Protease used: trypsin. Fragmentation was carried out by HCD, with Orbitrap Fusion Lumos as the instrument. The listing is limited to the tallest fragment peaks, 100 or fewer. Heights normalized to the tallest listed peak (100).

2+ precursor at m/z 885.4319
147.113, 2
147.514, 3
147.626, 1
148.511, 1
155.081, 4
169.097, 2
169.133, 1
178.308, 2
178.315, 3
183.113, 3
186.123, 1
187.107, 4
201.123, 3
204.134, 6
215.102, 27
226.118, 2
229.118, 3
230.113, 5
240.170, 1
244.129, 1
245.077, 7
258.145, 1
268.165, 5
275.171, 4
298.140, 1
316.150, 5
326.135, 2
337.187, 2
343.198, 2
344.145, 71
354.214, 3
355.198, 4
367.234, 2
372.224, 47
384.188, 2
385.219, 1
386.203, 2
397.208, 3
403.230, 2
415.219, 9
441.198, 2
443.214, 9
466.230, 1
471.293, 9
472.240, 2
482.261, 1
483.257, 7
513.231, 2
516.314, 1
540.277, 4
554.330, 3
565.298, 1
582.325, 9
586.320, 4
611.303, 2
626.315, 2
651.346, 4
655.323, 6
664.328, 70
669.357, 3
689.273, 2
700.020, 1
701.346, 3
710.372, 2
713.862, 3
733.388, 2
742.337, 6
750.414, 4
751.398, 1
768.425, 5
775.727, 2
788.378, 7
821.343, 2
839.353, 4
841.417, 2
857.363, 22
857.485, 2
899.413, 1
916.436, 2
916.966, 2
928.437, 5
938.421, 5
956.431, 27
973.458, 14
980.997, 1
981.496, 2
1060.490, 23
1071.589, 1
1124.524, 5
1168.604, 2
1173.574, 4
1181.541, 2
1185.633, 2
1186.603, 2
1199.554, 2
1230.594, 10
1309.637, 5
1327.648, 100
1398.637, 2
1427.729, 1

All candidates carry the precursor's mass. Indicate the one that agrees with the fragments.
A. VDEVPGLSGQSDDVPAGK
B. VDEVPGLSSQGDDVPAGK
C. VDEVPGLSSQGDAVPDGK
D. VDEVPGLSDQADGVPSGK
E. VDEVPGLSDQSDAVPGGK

A, i.e. VDEVPGLSGQSDDVPAGK.

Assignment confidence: 99%
Fragment assignments:
147.113	y1
155.081	int(PG)
169.097	int(PA)
183.113	int(LS-H2O)
186.123	y2-H2O
187.107	a2
201.123	int(LS)
204.134	y2
215.102	b2
226.118	int(PAG)
229.118	int(EV)
245.077	int(DE)
258.145	y3-NH3
268.165	int(PGL)
275.171	y3
316.150	a3
326.135	b3-H2O
344.145	b3
354.214	y4-H2O
355.198	y4-NH3
367.234	int(VPGL)
372.224	y4
386.203	int(LSGQ)
415.219	a4
441.198	int(DEVP)
443.214	b4
471.293	y5
540.277	int(PGLSGQ)
586.320	y6
655.323	y14-H2O 2+
664.328	y14 2+
701.346	y7
710.372	b7
713.862	y15 2+
788.378	y8
899.413	y9-NH3
916.436	y9
956.431	y10-NH3
973.458	y10
1060.490	y11
1173.574	y12
1230.594	y13
1309.637	y14-H2O
1327.648	y14
1398.637	b14